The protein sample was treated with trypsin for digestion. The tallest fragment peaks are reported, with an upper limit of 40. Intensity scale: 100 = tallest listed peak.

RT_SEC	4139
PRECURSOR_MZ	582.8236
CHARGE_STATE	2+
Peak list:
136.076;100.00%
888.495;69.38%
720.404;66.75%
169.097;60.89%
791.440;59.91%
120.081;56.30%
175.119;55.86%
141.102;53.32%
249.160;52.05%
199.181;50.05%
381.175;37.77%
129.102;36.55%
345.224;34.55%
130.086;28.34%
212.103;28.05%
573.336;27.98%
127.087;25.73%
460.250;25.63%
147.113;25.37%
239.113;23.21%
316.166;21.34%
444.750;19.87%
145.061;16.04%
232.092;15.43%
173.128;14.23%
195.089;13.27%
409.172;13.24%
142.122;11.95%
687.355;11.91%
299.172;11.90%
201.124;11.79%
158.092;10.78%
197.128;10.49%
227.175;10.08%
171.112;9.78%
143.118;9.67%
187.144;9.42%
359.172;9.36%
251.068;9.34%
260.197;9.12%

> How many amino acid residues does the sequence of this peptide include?
10 amino acid residues.

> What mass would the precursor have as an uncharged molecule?
In daltons, 1163.633, from (m/z − 1.00728) × 2.

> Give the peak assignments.
| m/z | ion |
|---|---|
| 175.12 | y1 +R |
| 345.22 | y3 +AV |
| 460.25 | y4 +D |
| 573.34 | y5 +I |
| 720.40 | y6 +F |
| 791.44 | y7 +A |
| 888.50 | y8 +P |
| 444.75 | y8^2 |
| 158.09 | y1-NH3 |
| 249.16 | a2 |
| 141.10 | int(PA-CO) |
| 143.12 | int(AV-CO) |
| 169.10 | int(PA) |
| 171.11 | int(AV) |
| 316.17 | int(PAF) |
| 120.08 | Imm-F |
| 136.08 | Imm-Y |

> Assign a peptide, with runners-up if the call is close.
LYPAFIDAVR
ID confidence: confident, 99%

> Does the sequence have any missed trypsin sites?
Zero.

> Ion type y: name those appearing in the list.
y1, y3, y4, y5, y6, y7 and y8.